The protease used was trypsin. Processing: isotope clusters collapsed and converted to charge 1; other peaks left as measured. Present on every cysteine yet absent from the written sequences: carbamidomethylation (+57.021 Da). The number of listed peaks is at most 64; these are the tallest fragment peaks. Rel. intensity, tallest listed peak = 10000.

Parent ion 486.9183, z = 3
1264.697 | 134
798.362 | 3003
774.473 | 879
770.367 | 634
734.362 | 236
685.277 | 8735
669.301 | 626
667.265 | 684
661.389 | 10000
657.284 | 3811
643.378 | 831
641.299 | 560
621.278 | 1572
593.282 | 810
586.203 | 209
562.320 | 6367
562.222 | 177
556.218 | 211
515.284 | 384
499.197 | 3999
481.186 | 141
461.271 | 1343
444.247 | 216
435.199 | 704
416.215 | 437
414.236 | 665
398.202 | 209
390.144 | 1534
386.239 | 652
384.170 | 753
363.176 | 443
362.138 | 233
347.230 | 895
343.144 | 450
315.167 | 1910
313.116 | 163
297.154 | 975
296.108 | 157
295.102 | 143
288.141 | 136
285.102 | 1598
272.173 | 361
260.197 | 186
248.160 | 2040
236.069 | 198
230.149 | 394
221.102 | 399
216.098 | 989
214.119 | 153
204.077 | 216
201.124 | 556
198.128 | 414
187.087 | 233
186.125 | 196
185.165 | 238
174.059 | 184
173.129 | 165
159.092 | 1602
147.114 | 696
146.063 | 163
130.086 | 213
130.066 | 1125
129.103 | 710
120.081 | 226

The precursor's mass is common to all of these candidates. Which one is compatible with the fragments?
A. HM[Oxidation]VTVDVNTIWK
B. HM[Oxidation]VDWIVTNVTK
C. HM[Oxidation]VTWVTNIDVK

Option B.

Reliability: 99%
What each peak is:
147.114,y1
248.160,y2
347.230,y3
461.271,y4
562.320,y5
661.389,y6
774.473,y7
285.102,b2
384.170,b3
499.197,b4
685.277,b5
343.144,b5^2+
798.362,b6
129.103,y1-H2O
130.086,y1-NH3
230.149,y2-H2O
444.247,y4-NH3
643.378,y6-H2O
221.102,b2-CH4SO
435.199,b4-CH4SO
481.186,b4-H2O
621.278,b5-CH4SO
667.265,b5-H2O
734.362,b6-CH4SO
657.284,a5
770.367,a6
173.129,internal VT-CO
186.125,internal NV-CO
201.124,internal VT
214.119,internal NV
216.098,internal TN
297.154,internal VTN-H2O
315.167,internal VTN
362.138,internal M[Oxidation]VD
414.236,internal VTNV
416.215,internal TNVT
159.092,immonium W